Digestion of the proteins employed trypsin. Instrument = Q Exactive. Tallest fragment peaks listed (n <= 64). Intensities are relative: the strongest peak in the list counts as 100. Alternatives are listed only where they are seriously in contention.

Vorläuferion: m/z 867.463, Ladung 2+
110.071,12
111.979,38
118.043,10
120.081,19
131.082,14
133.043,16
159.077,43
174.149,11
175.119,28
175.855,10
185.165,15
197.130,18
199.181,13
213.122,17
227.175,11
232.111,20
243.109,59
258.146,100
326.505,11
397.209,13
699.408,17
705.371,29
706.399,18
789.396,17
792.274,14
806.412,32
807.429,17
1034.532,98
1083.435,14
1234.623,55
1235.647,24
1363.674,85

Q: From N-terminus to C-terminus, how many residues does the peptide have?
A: It has 16 residues.

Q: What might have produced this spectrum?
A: {"SAVIESIEVTGMTLQR": 0.99}

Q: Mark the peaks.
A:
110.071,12 [?]
111.979,38 [?]
118.043,10 [?]
120.081,19 [?]
131.082,14 [a(2)]
133.043,16 [?]
159.077,43 [b(2)]
174.149,11 [?]
175.119,28 [y(1)]
175.855,10 [?]
185.165,15 [?]
197.130,18 [?]
199.181,13 [?]
213.122,17 [?]
227.175,11 [?]
232.111,20 [?]
243.109,59 [?]
258.146,100 [b(3)]
326.505,11 [?]
397.209,13 [?]
699.408,17 [?]
705.371,29 [y(6)]
706.399,18 [?]
789.396,17 [y(7)-NH3]
792.274,14 [?]
806.412,32 [y(7)]
807.429,17 [?]
1034.532,98 [y(9)]
1083.435,14 [?]
1234.623,55 [y(11)]
1235.647,24 [?]
1363.674,85 [y(12)]